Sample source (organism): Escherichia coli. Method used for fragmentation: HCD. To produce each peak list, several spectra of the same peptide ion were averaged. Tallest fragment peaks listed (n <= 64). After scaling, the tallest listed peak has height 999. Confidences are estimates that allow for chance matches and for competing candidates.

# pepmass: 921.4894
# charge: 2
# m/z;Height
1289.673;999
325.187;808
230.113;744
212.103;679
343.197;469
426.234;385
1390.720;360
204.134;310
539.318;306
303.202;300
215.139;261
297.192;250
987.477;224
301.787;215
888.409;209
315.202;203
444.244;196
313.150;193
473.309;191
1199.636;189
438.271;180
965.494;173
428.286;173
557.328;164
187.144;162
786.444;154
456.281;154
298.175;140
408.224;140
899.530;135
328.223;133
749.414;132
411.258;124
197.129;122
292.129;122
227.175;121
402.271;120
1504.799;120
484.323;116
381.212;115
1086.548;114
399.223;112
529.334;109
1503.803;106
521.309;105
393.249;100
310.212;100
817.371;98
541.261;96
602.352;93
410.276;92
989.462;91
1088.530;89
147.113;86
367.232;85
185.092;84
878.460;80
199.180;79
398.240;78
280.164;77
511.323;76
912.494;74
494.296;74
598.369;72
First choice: VTGSAGAVGNELTSNPLVR
Confidence: 0.90
Chemical formula: C77H132N24O28 | Monoisotopic mass: 1840.9643 Da | Residues whose order the peaks leave open: V1-V8, G9-E11, T13-S14, P16-R19
Peak identities: 484.323 y4; 598.369 y5; 786.444 y7; 899.530 y8; 1199.636 y11